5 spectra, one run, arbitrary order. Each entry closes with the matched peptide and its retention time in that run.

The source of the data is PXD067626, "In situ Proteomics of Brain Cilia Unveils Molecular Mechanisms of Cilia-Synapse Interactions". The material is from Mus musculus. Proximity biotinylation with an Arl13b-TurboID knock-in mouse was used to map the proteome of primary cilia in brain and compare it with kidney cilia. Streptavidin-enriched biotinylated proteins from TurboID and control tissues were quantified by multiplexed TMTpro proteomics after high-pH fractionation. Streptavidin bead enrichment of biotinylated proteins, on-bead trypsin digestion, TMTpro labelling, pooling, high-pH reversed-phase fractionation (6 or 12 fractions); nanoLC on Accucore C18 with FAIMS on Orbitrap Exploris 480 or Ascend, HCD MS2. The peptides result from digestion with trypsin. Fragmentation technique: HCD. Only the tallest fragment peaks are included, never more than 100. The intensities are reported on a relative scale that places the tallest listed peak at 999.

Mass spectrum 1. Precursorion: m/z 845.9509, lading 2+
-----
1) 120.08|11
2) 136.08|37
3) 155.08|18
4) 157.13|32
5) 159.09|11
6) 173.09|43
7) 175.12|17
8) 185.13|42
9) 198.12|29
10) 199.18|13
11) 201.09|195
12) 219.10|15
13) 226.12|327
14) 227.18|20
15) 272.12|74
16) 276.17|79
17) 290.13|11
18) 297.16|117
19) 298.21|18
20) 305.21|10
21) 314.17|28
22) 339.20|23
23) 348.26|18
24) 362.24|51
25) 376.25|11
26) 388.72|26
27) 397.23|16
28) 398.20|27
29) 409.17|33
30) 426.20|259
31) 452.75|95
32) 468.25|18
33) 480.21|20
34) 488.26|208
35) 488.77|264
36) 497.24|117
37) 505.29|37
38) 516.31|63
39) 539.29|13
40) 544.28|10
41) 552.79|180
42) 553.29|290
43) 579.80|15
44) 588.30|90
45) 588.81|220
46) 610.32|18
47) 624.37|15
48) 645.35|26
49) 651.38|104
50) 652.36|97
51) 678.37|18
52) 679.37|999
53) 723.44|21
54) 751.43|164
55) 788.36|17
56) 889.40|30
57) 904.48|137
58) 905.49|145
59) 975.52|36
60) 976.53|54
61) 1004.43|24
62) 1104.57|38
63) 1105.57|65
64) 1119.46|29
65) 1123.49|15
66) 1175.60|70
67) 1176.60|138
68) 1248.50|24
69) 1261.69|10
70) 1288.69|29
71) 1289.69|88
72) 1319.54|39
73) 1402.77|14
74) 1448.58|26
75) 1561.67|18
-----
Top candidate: (tmtpro)-GPGYPQAEALLAEA
Reliability: 99%
Peak labels: {"y2": 219.10, "y3": 290.13, "b1": 362.24, "b3": 516.31, "b4": 679.37, "b6": 904.48, "b7": 975.52, "b8": 1104.57, "b9": 1175.60, "b10": 1288.69, "y2-H2O": 201.09, "y3-H2O": 272.12, "a4": 651.38, "int(PQA)": 297.16, "int(ALL)": 298.21, "int(EAL)": 314.17, "int(PQAE)": 426.20, "int(PQAEA)": 497.24, "int(PQAEAL)": 610.32, "imm(Y)": 136.08, "intact tag": 305.21, "b6 M+1": 905.49}
Recorded at 74.2 min

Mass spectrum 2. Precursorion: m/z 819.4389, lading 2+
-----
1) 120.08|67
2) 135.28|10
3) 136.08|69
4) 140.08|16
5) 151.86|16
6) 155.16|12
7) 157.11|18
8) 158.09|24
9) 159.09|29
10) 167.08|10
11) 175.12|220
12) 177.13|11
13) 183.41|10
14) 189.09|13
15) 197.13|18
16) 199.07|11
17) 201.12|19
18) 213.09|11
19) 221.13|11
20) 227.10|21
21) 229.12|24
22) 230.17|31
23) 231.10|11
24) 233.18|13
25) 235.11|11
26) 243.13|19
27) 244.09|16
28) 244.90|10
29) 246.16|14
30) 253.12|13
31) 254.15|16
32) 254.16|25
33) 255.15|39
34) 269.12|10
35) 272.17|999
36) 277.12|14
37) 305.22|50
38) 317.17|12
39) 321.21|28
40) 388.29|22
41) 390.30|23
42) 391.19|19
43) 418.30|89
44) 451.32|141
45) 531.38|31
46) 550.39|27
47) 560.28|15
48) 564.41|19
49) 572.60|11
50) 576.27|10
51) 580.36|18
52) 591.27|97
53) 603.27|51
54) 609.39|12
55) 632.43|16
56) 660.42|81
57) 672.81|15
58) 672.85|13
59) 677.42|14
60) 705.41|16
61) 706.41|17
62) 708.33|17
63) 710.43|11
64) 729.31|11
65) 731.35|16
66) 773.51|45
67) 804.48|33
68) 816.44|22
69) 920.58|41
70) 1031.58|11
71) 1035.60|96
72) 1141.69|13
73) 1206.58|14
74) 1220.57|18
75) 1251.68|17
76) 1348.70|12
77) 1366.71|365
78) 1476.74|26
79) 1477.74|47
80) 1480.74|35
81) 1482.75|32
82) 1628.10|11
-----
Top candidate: (tmtpro)-LLELFDSEDPR
Reliability: 99%
Peak labels: {"y1": 175.12, "y2": 272.17, "y5": 603.27, "y10": 1220.57, "b1": 418.30, "b2": 531.38, "b3": 660.42, "b4": 773.51, "b5": 920.58, "b6": 1035.60, "b8": 1251.68, "b9": 1366.71, "y1-H2O": 157.11, "y1-NH3": 158.09, "y2-H2O": 254.16, "y2-NH3": 255.15, "b9-H2O": 1348.70, "a1": 390.30, "a3": 632.43, "int(DP)": 213.09, "int(LE)": 243.13, "imm(F)": 120.08, "intact tag": 305.22}
Recorded at 80.6 min

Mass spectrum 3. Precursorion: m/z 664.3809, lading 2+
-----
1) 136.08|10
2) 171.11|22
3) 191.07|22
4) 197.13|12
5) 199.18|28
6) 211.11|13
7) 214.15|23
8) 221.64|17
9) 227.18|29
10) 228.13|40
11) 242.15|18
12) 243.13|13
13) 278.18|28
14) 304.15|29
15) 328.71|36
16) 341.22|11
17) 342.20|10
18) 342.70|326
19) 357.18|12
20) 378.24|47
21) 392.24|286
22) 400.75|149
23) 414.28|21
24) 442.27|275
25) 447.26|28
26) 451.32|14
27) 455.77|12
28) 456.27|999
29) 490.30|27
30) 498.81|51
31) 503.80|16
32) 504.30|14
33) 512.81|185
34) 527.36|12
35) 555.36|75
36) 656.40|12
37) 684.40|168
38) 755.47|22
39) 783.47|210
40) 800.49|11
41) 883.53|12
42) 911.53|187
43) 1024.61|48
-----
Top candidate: (tmtpro)-HIEVQILGD
Reliability: 99%
Peak labels: {"y2": 191.07, "y3": 304.15, "b1": 442.27, "b2": 555.36, "b3": 684.40, "b4": 783.47, "b4 2+": 392.24, "b5": 911.53, "b5 2+": 456.27, "b6": 1024.61, "b6 2+": 512.81, "b5-H2O 2+": 447.26, "b6-H2O 2+": 503.80, "b6-NH3 2+": 504.30, "a1": 414.28, "a2": 527.36, "a3": 656.40, "a4": 755.47, "a5": 883.53, "int(LG)": 171.11, "int(IL-CO)": 199.18, "int(QI-CO)": 214.15, "int(IL)": 227.18, "int(VQ)": 228.13, "int(QI)": 242.15, "int(IE)": 243.13, "int(VQI)": 341.22, "int(IEV)": 342.20, "int(EVQ)": 357.18}
Recorded at 65.8 min

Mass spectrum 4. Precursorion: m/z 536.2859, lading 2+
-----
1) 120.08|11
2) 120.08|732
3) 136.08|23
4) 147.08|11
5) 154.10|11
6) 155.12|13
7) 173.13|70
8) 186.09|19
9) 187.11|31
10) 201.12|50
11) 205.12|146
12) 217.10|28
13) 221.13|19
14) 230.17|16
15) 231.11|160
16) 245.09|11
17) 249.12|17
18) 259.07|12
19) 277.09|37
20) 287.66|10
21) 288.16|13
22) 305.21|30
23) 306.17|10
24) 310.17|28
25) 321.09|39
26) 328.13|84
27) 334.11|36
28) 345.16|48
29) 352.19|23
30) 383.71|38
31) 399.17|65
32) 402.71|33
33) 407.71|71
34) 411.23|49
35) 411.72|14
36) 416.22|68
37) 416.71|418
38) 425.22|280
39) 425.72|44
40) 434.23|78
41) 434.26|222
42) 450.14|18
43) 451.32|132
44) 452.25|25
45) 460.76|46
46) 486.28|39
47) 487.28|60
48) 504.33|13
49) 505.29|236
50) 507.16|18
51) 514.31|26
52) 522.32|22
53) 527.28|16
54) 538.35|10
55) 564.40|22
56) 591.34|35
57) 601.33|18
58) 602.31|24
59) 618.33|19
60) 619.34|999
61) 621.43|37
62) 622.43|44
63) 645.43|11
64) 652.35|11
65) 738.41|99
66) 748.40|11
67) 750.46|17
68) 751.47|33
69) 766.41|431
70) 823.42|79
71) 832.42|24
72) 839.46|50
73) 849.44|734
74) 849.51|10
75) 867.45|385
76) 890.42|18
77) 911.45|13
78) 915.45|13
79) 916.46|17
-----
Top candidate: (tmtpro)-EANFTVS
Reliability: 95%
Peak labels: {"y2": 205.12, "y3": 306.17, "b1": 434.26, "b2": 505.29, "b3": 619.34, "b4": 766.41, "b5": 867.45, "y2-H2O": 187.11, "y3-H2O": 288.16, "b2-H2O": 487.28, "b3-H2O": 601.33, "b3-NH3": 602.31, "b4-H2O": 748.40, "b5-H2O": 849.44, "a3": 591.34, "a4": 738.41, "a5": 839.46, "prec-H2O 2+": 527.28, "int(TV-CO)": 173.13, "int(AN)": 186.09, "int(TV)": 201.12, "int(FT-CO)": 221.13, "int(FT-H2O)": 231.11, "int(FT)": 249.12, "imm(F)": 120.08, "intact tag": 305.21}
Recorded at 37.6 min

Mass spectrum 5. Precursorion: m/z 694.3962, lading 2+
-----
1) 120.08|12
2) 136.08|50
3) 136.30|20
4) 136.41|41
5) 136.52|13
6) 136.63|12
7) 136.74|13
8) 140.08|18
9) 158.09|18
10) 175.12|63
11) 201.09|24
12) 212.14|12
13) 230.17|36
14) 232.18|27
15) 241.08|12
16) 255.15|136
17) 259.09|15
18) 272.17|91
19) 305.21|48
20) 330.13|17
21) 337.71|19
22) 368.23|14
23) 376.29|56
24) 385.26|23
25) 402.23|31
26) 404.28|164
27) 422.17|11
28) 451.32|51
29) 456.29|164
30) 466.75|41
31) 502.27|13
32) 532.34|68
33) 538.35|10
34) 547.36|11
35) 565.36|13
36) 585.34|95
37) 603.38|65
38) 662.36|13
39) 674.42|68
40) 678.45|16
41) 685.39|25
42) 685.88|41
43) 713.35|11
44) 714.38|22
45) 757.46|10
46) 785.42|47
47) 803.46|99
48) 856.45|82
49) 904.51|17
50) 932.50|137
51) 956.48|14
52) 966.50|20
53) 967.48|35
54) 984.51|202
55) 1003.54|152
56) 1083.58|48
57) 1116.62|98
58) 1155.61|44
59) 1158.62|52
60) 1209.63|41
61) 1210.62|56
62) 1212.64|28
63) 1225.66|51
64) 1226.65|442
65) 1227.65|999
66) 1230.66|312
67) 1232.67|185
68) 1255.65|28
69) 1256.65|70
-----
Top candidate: (tmtpro)-VQAAEEALPR
Reliability: 99%
Peak labels: {"y1": 175.12, "y2": 272.17, "y3": 385.26, "y4": 456.29, "y5": 585.34, "y6": 714.38, "y7": 785.42, "y8": 856.45, "y9": 984.51, "b1": 404.28, "b2": 532.34, "b3": 603.38, "b4": 674.42, "b5": 803.46, "b6": 932.50, "b7": 1003.54, "b8": 1116.62, "y1-NH3": 158.09, "y2-NH3": 255.15, "y3-NH3": 368.23, "y9-H2O": 966.50, "y9-NH3": 967.48, "a1": 376.29, "a6": 904.51, "prec-H2O 2+": 685.39, "prec-NH3 2+": 685.88, "int(AEE)": 330.13, "intact tag": 305.21}
Recorded at 45.2 min